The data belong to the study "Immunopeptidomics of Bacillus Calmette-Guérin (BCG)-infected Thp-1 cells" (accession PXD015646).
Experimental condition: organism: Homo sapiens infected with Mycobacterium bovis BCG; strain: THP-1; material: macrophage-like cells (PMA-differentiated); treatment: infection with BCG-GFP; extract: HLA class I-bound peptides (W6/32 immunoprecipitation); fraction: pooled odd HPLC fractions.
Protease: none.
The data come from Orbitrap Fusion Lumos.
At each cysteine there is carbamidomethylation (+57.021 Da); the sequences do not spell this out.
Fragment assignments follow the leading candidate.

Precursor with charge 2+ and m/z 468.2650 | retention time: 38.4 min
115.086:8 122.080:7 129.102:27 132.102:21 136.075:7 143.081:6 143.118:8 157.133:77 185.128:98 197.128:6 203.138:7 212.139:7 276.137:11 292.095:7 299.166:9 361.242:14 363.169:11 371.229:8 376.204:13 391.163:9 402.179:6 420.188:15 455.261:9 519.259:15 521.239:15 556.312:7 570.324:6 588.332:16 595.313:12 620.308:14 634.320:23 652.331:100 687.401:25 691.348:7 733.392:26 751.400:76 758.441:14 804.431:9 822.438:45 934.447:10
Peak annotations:
| m/z | ion |
|---|---|
| 132.10 | y1 +L |
| 361.24 | y3 +KT |
| 595.31 | y5 +SM(+15.99) |
| 652.33 | y6 +G |
| 751.40 | y7 +V |
| 376.20 | y7^2+ |
| 822.44 | y8 +A |
| 185.13 | b2 +LA |
| 804.43 | b8 |
| 588.33 | y6-64 |
| 634.32 | y6-18 |
| 687.40 | y7-64 |
| 733.39 | y7-18 |
| 758.44 | y8-64 |
| 157.13 | a2 |
| 276.14 | int. M(+15.99)K |
| 292.10 | int. GSM(+15.99) |
| 363.17 | int. SM(+15.99)K |
| 391.16 | int. VGSM(+15.99) |
| 420.19 | int. GSM(+15.99)K |
Candidate: LAVGSM(+15.99)KTL (99%)
PTMs: oxidation on M6
Formula: C40H74N10O13S
Theoretical neutral mass: 934.5158 Da
Mass error: -0.3 ppm
Intensity explained: 77%
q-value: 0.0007
Protein: Integrin alpha-4 (ITGA4, P13612)
Protein positions: 649-657
Order taken from the database: S5-M6, K7-T8